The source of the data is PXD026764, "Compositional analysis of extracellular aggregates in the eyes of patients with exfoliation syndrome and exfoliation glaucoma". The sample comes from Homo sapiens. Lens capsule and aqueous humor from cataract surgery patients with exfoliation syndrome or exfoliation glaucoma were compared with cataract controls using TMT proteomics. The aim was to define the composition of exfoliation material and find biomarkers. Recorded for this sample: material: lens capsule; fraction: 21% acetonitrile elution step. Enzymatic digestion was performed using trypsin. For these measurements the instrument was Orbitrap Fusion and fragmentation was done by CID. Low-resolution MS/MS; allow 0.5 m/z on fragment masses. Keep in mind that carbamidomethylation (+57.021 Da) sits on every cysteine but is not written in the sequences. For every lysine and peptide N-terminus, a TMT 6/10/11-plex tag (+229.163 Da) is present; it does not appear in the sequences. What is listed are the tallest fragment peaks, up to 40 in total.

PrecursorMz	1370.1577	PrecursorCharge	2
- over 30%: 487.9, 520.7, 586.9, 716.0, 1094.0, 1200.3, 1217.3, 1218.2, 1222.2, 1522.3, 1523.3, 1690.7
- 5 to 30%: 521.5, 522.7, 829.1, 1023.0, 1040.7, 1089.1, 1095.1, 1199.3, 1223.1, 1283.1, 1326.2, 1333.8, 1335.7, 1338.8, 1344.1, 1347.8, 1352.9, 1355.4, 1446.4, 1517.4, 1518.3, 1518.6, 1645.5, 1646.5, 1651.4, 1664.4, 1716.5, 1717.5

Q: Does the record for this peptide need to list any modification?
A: No, none to report.

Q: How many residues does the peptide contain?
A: 21 residues.

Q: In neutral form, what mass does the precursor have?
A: With 1.00728 as the proton mass, (m/z − 1.00728) × 2 = 2738.301 Da.

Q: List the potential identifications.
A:
#1 ELDECFAQANDQMEILDSLIR (high, 99%)

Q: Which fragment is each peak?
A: 487.9 y_4; 829.1 y_7 +ILD; 1089.1 y_9 +ME; 1217.3 y_10 +Q; 1446.4 y_12 +ND; 1517.4 y_13 +A; 1645.5 y_14 +Q; 1716.5 y_15 +A; 586.9 b_3 +ELD; 1222.2 b_8; 1522.3 b_11 +AND; 1199.3 y_10-H2O; 1200.3 y_10-NH3; 716.0 b_4 or y_6; 1218.2 y_10 iso1; 1223.1 b_8 iso1; 1518.3 y_13 iso1; 1523.3 b_11 iso1; 1646.5 y_14 iso1; 1717.5 y_15 iso1

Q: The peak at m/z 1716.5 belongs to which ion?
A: m/z 1716.5 is assigned as y_15, that is, the last 15 residues (AQANDQMEILDSLIR), charge 1+.

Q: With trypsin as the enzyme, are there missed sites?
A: No.

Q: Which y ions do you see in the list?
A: y4, y7, y9, y10, y12, y13, y14 and y15.

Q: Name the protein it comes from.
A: Desmoplakin (DSP, P15924), residues 106 to 126.